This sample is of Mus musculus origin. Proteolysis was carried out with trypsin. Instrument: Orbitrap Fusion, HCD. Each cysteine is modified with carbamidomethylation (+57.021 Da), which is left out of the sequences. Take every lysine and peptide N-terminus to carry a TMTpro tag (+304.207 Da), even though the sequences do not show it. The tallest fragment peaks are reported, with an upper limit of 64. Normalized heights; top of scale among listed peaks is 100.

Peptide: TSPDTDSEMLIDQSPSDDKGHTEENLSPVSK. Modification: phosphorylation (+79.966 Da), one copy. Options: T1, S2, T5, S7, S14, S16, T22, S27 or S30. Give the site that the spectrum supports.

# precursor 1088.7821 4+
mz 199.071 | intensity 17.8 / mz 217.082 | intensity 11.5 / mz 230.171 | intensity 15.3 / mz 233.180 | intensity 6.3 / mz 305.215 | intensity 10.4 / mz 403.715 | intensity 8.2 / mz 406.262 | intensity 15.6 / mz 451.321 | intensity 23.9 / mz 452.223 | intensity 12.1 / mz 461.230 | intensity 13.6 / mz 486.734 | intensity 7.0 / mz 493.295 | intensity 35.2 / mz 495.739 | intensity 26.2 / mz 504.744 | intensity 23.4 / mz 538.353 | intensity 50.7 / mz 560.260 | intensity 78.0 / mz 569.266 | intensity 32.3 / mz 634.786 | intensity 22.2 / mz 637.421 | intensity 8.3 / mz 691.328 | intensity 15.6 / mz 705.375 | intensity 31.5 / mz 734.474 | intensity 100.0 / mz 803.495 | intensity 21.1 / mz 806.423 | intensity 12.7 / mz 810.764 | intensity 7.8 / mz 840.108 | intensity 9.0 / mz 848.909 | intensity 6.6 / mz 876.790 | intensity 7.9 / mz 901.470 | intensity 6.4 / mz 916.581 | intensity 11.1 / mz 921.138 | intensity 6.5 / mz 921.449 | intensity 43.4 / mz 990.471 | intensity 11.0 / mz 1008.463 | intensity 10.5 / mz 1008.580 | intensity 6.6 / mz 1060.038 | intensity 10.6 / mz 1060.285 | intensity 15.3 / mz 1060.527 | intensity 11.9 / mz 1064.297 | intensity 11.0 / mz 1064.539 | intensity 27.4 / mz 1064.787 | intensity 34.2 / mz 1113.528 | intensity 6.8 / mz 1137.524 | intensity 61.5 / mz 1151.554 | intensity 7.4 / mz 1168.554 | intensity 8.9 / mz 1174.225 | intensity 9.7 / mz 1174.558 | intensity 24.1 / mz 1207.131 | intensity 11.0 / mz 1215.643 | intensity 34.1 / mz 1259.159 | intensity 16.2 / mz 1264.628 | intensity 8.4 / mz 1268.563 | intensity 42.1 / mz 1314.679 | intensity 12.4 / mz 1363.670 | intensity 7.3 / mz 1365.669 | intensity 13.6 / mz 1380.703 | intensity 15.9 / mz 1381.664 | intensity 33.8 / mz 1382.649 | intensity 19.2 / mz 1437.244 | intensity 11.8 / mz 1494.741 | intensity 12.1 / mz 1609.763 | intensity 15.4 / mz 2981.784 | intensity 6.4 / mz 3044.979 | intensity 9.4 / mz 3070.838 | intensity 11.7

The answer is S27, corresponding to TSPDTDSEMLIDQSPSDDKGHTEENLS(+79.97)PVSK. Evidence: y2 at 538.353, y3 at 637.421 and y4 at 734.474. Fits S27. Does not fit S30. The site that agrees with y5 at 901.470 and b25³⁺ at 1113.528 is S27 and not T22. Supporting ion data: y5 at 901.470 and b25³⁺ at 1113.528. Fit: S27, not S16.

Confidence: 0.99
Peak annotations:
internal DT-H2O: 199.071
internal DT: 217.082
whole tag: 305.215
b1: 406.262
y1: 451.321
b2: 493.295
y2: 538.353
y3: 637.421
b4: 705.375
y4: 734.474
y5-H3PO4: 803.495
b5: 806.423
y5: 901.470
y6-H3PO4: 916.581
b6: 921.449
b7-H2O: 990.471
y13-H3PO4²⁺: 1008.580
b25³⁺: 1113.528
b8: 1137.524
y17-H3PO4²⁺: 1215.643
y18-H3PO4²⁺: 1259.159
y17²⁺: 1264.628
b9: 1268.563
y19-NH3²⁺: 1363.670
y20-H3PO4²⁺: 1380.703
y21-H3PO4²⁺: 1437.244
b11: 1494.741
b12: 1609.763